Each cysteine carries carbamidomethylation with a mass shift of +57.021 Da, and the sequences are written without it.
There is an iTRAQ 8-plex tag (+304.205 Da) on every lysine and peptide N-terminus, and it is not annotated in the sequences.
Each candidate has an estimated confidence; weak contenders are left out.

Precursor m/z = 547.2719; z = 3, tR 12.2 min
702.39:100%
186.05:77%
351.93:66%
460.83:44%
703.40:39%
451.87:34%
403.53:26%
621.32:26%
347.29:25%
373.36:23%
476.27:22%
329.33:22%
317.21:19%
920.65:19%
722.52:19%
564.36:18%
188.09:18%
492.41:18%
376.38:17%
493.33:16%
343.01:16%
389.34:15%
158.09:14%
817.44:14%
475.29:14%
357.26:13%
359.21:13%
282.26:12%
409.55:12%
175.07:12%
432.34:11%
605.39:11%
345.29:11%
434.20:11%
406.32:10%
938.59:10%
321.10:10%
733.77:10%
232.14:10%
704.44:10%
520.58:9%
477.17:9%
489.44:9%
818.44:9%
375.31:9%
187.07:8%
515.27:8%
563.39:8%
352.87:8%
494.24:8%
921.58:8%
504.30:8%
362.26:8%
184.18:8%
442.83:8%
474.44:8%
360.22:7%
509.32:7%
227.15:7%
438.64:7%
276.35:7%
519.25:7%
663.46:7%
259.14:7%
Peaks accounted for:
175.07 → y1 +R
347.29 → y3 +AT
476.27 → y4 +E
605.39 → y5 +E
702.39 → y6 +P
351.93 → y6(2+)
817.44 → y7 +D
409.55 → y7(2+)
406.32 → b1 +T
564.36 → b3 +SA
621.32 → b4 +G
722.52 → b5 +T
938.59 → b7 +TD
158.09 → y1-NH3
259.14 → y2-NH3
475.29 → b2-H2O
460.83 → b7-H2O(2+)
509.32 → b8-H2O(2+)
477.17 → y4 isotope
703.40 → y6 isotope
818.44 → y7 isotope
Plausible peptides:
1. TSAGTTDPEEATR [0.99]
Modified residues: only the fixed ones | Error: -4.0 ppm | Bond coverage: 10 of 12 | Precursor neutral mass: 1638.794 Da | Residues the ladder does not order: S2-A3, A11-T12

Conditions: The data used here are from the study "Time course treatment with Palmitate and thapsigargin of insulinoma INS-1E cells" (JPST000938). The specimen is from Rattus rattus. The sample: material: INS-1E insulinoma cells; strain: INS-1E. The peptides result from digestion with trypsin. Acquisition details: instrument LTQ Orbitrap Velos, fragmentation CID. Fragment m/z values are accurate only to about 0.5.